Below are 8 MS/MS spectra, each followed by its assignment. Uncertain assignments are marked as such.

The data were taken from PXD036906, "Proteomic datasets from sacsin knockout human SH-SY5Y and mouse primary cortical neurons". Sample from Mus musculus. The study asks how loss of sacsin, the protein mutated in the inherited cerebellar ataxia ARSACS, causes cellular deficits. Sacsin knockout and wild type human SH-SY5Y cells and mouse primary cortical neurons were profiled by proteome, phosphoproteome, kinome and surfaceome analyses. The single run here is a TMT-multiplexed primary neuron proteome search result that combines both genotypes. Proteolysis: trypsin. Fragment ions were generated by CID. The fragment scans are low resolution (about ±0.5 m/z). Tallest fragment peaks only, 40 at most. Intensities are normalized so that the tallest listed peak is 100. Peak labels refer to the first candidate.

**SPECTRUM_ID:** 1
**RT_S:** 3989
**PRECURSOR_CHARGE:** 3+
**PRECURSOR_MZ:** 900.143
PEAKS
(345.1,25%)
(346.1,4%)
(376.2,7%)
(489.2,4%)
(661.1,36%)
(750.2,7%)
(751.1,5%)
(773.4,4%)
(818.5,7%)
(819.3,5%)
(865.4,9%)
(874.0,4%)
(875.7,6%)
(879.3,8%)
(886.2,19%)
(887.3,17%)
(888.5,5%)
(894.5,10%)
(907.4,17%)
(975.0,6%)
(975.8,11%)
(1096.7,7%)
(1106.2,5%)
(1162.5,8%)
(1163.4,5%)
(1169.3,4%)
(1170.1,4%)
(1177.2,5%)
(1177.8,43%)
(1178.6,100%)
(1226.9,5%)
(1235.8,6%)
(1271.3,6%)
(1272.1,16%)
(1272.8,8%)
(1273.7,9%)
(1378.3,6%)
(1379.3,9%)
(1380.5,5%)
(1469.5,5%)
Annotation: 376.2 y1 +K[+229.1629]; 489.2 y2 +I; 773.4 y5 +GQV; 886.2 y6 +L; 661.1 y9++ +RYD; 818.5 y12++ +VTD; 975.0 y15++ +PSE; 1177.8 y18++ +YNQ; 345.1 b1 +[+229.1629]-N[+0.9840]; 750.2 b4 +YNQ; 1162.5 b8; 1378.3 b10 +TD; 874.0 y13-H2O++; 1163.4 b8 iso1
Putative peptide: [+229.1629]-N[+0.9840]YNQPSEVTDRYDLGQVIK[+229.1629], probability 0.85 or [+229.1629]-NYN[+0.9840]QPSEVTDRYDLGQVIK[+229.1629], probability 0.10
These differ only in where the modification sits.
PTMs: a TMT 6/10/11-plex tag on the N-terminus, deamidation on N1 and a TMT 6/10/11-plex tag on K19 | Chemical formula: C113[13C]8H190N28[15N]2O39 | Theoretical neutral mass: 2697.4016 Da | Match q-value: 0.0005 | Source protein: CaM kinase-like vesicle-associated protein (Camkv, Q3UHL1)

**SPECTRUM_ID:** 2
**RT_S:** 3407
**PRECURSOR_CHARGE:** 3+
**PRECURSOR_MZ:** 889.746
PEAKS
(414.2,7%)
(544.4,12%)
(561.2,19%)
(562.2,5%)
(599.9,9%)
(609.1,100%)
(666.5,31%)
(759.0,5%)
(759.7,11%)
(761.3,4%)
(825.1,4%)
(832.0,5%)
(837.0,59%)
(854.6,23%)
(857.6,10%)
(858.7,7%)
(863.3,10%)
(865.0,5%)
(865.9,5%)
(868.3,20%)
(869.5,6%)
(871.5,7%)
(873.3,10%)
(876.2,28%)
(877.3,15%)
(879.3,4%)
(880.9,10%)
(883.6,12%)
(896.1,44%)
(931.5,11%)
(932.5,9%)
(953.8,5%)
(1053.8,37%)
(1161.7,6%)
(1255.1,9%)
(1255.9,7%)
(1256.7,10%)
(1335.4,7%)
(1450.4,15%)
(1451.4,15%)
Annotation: 931.5 y6; 544.4 y7++ +R; 609.1 y8++ +E; 666.5 y9++ +D; 759.7 y11++ +AD; 896.1 y14++ +GSE; 953.8 y15++ +D; 1053.8 y17++ +AE; 1161.7 y19++ +TD; 561.2 b3 +[+229.1629]-DTD; 761.3 b5 +AE; 876.2 b6 +D; 1335.4 b11; 1450.4 b12 +D; 868.3 b14++ +ER; 883.6 prec-H2O+++; 562.2 b3 iso1; 877.3 b6 iso1; 1451.4 b12 iso1
Putative peptide: [+229.1629]-DTDAEDGSEADDERPAWNSK[+229.1629] via the M+1 peak, probability 0.90
PTMs: a TMT 6/10/11-plex tag on the N-terminus and a TMT 6/10/11-plex tag on K20 | Chemical formula: C104[13C]8H170N28[15N]2O45 | Theoretical neutral mass: 2665.2145 Da | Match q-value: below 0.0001 | Source protein: Sodium-dependent neutral amino acid transporter B(0)AT2 (Slc6a15, Q8BG16)

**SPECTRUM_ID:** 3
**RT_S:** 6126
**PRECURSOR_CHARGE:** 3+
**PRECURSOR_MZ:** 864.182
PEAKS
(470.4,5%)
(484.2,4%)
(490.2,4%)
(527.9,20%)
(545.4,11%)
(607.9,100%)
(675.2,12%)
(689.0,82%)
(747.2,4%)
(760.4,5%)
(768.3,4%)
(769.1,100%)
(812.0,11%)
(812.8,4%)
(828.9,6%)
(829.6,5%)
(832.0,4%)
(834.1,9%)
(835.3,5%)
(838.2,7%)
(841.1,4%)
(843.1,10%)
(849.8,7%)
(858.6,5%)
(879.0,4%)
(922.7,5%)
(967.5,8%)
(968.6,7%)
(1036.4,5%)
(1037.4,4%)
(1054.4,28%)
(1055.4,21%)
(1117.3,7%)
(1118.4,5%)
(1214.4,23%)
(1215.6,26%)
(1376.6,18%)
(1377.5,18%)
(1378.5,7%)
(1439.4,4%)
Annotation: 490.2 y2 +NK[+229.1629]; 747.2 y4 +AW; 834.1 y5 +S; 1117.3 y8 +PSV; 1214.4 y9 +P; 607.9 y9++; 1439.4 y11 +PQ; 769.1 y12++ +P; 812.0 y13++ +S; 967.5 b5; 484.2 b5++; 1054.4 b6 +S; 527.9 b6++; 1376.6 b9 +PPQ; 689.0 b9++; 829.6 b12++ +PPS; 879.0 b13++ +V; 1036.4 b6-H2O; 835.3 y5 iso1; 1055.4 b6 iso1; 1118.4 y8 iso1; 1377.5 b9 iso1
Putative peptide: [+229.1629]-K[+229.1629]LGPISPPQPPSVSAWNK[+229.1629], probability 0.99
PTMs: a TMT 6/10/11-plex tag on the N-terminus, a TMT 6/10/11-plex tag on K1 and a TMT 6/10/11-plex tag on K18 | Chemical formula: C112[13C]12H199N26[15N]3O30 | Theoretical neutral mass: 2589.5251 Da | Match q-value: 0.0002 | Source protein: Protein PRRC2C (Prrc2c, Q3TLH4)

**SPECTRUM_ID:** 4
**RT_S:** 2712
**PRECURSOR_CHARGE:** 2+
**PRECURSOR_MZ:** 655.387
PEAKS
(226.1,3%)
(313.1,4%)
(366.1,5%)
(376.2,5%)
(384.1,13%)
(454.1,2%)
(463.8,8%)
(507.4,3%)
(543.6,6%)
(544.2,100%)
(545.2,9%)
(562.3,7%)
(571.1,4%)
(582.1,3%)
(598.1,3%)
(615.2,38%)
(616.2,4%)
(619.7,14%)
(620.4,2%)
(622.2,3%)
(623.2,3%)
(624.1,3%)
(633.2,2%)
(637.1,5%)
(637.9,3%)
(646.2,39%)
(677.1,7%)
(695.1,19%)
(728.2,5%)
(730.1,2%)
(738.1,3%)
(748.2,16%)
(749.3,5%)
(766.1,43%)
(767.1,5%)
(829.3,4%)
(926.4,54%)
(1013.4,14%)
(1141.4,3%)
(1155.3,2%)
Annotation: 376.2 y1 +K[+229.1629]; 544.2 y3 +PA; 615.2 y4 +A; 728.2 y5 +L; 829.3 y6 +T; 926.4 y7 +P; 463.8 y7++; 1013.4 y8 +S; 507.4 y8++; 1141.4 y9 +Q; 571.1 y9++; 619.7 y10++ +P; 384.1 b4; 582.1 b6 +PT; 695.1 b7 +L; 766.1 b8 +A; 598.1 y4-NH3; 366.1 b4-H2O; 677.1 b7-H2O; 748.2 b8-H2O; 646.2 prec-H2O++; 545.2 y3 iso1; 616.2 y4 iso1; 767.1 b8 iso1
Putative peptide: APQSPTLAPAK[+229.1629], probability 0.99
PTMs: a TMT 6/10/11-plex tag on K11 | Chemical formula: C56[13C]4H101N14[15N]O17 | Theoretical neutral mass: 1308.7604 Da | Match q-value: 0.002 | Source protein: Coxsackievirus and adenovirus receptor homolog (Cxadr, P97792)

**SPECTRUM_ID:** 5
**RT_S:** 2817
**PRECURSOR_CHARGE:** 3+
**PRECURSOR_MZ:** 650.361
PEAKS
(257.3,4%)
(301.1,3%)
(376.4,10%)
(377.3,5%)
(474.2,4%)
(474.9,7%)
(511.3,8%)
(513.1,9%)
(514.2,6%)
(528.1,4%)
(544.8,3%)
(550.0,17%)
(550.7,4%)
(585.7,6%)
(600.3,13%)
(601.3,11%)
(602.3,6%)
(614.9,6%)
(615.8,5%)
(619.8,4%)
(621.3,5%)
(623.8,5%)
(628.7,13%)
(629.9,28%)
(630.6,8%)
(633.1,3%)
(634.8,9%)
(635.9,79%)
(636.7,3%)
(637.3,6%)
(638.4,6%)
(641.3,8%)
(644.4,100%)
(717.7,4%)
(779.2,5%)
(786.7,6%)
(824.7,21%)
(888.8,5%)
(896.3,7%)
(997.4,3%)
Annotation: 376.4 y1 +K[+229.1629]; 513.1 y2 +H; 600.3 y3 +S; 717.7 y11++; 511.3 b7++; 786.7 b12++; 641.3 b4-NH3
Putative peptide: [+229.1629]-RQGSFSEDVISHK[+229.1629] via the M+1 peak, probability 0.35

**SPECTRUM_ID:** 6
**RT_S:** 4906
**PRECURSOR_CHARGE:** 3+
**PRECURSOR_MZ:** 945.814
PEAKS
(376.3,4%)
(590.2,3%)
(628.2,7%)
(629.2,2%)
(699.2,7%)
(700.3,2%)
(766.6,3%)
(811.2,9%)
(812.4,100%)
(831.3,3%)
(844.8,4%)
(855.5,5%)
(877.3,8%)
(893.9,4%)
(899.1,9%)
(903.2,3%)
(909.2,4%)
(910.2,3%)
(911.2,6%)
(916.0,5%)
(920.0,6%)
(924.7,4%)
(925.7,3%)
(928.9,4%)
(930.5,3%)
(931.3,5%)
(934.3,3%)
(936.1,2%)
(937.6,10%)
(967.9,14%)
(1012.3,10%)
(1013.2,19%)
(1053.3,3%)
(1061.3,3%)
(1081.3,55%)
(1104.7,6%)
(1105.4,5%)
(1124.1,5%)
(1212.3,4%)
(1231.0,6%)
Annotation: no ion series assigned
Putative peptide: unassigned

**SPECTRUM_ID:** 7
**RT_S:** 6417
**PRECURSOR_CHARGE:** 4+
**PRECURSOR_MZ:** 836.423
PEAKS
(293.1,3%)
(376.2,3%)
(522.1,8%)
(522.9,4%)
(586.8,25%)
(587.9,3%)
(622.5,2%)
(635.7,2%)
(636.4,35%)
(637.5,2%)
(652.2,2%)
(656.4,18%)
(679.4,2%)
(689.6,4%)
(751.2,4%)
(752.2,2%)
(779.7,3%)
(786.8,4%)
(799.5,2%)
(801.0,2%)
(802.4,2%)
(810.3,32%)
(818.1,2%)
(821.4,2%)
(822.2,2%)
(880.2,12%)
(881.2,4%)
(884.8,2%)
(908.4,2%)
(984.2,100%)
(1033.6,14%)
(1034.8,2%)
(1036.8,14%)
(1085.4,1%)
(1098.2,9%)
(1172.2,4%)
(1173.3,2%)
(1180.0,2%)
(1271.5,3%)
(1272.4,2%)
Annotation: 1036.8 y19++; 652.2 b4; 751.2 b5 +V; 880.2 b6 +E; 1172.2 b8 +YE; 586.8 b8++; 1271.5 b9 +V; 636.4 b9++; 752.2 b5 iso1; 881.2 b6 iso1; 1173.3 b8 iso1; 1272.4 b9 iso1
Putative peptide: [+229.1629]-GFAFVEYEVPEAAQLALEQMNSVM[+57.0215]LGGR, probability 0.30 or [+229.1629]-GFAFVEYEVPEAAQLALEQM[+57.0215]NSVMLGGR, probability 0.05
These differ only in where the modification sits.

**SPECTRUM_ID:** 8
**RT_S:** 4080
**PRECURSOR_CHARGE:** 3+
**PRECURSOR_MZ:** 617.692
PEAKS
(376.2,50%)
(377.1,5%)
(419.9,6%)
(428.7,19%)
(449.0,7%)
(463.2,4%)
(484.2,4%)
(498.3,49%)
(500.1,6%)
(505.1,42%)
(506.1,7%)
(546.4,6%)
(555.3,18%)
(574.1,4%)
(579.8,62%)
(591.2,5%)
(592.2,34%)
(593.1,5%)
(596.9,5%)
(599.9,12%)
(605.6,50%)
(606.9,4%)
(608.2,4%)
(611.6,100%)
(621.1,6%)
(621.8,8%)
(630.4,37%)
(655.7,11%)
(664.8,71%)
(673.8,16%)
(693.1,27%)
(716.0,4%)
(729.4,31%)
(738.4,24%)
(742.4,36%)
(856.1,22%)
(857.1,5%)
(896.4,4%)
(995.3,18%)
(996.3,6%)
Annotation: 376.2 y1 +K[+229.1629]; 505.1 y2 +E; 592.2 y3 +S; 693.1 y4 +T; 856.1 y5 +Y; 428.7 y5++; 555.3 y8++ +PGV; 742.4 b5; 896.4 b7 +PG; 995.3 b8 +V; 498.3 b8++; 579.8 b9++ +Y; 630.4 b10++ +T; 673.8 b11++ +S; 738.4 b12++ +E; 664.8 b11-H2O++; 729.4 b12-H2O++; 377.1 y1 iso1; 506.1 y2 iso1; 593.1 y3 iso1; 857.1 y5 iso1; 996.3 b8 iso1
Putative peptide: [+229.1629]-ATLNLPGVYTSEK[+229.1629], probability 0.99
PTMs: a TMT 6/10/11-plex tag on the N-terminus and a TMT 6/10/11-plex tag on K13 | Chemical formula: C78[13C]8H141N17[15N]2O25 | Theoretical neutral mass: 1850.0555 Da | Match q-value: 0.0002 | Source protein: Cytoplasmic phosphatidylinositol transfer protein 1 (Pitpnc1, Q8K4R4)